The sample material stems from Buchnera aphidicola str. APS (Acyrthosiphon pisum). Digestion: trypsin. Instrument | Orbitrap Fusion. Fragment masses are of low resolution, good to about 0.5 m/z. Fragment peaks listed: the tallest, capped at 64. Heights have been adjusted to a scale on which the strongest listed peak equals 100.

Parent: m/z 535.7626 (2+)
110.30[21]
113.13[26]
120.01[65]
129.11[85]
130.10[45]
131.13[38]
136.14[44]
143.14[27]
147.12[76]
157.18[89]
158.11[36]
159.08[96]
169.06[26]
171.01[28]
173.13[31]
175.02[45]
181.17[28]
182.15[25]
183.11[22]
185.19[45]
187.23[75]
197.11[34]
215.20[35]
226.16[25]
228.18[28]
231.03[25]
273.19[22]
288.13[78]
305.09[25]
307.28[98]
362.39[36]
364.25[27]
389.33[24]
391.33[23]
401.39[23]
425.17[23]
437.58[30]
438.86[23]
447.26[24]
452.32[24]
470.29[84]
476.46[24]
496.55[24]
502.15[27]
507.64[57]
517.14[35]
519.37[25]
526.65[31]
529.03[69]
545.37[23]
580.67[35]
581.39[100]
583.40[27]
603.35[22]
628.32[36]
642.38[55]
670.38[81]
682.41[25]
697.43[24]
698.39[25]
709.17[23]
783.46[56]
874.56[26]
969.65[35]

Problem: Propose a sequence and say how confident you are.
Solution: TGELSIYC[Carbamidomethyl]K
Confidence in the match: confident, 99%

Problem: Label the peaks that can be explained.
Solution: 129.11 (y(1)-H2O), 136.14 (imm Y), 147.12 (y(1)), 159.08 (b(2)), 288.13 (b(3)), 307.28 (y(2)), 401.39 (b(4)), 452.32 (y(3)-H2O), 470.29 (y(3)), 476.46 (y(8)-H2O++), 526.65 (precursor-H2O++), 583.40 (y(4) or b(6)-H2O), 670.38 (y(5)), 783.46 (y(6)), 969.65 (y(8))

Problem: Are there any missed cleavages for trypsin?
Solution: No.

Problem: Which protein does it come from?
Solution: Lysine--tRNA ligase (lysS, P57512), residues 133 to 141.